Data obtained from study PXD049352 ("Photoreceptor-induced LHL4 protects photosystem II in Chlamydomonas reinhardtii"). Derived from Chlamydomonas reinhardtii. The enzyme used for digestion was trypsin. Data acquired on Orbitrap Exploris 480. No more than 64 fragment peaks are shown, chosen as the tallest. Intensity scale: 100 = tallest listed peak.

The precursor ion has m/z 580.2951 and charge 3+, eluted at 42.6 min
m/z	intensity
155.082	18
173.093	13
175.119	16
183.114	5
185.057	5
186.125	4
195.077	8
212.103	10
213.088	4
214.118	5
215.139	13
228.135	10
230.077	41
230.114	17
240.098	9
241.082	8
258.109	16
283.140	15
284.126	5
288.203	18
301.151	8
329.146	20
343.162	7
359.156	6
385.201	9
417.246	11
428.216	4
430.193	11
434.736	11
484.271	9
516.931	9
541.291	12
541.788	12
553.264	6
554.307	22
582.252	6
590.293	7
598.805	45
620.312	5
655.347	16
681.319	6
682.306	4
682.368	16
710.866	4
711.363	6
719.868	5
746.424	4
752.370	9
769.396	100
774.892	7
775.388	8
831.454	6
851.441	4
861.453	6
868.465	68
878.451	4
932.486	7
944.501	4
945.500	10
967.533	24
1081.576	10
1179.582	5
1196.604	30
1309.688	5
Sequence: ATQEIN(+0.98)NVVSQHELR
Probability: 0.95
Competing matches: ATQEINN(+0.98)VVSQHELR, probability 0.05
Elemental formula: C72H119N23O27
Precursor mass error: -0.6 ppm
Intensity explained: 84%
Backbone bonds with an ion: 13 of 14
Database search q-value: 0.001
Taxon: Chlamydomonas reinhardtii
Order not fixed by the main ion series: A1-T2
Fragment ions, assuming the first: b2-H2O+ (155.082), b2+ (173.093), y1+ (175.119), internal NV-CO (186.125), internal TQ-H2O (212.103), internal NV (214.118), internal N(+0.98)N (230.077), internal TQ (230.114), internal QE-H2O (240.098), internal QE (258.109), b3-H2O+ (283.140), b3-NH3+ (284.126), y2+ (288.203), b3+ (301.151), internal N(+0.98)NV (329.146), internal IN(+0.98)N (343.162), internal TQE (359.156), y6++ (385.201), y3+ (417.246), internal N(+0.98)NVV (428.216), b4+ (430.193), y7++ (434.736), y8++ (484.271), y9++ (541.291), y9++ iso1 (541.788), y4+ (554.307), y10-NH3++ (590.293), y10++ (598.805), y11++ (655.347), y5+ (682.368), y12-H2O++ (710.866), y12-H2O++ iso1 (711.363), y12++ (719.868), y6-NH3+ (752.370), y6+ (769.396), y13-H2O++ (774.892), y13-NH3++ (775.388), y7-NH3+ (851.441), y7+ (868.465), y8+ (967.533), y9+ (1081.576), y10-NH3+ (1179.582), y10+ (1196.604), y11+ (1309.688)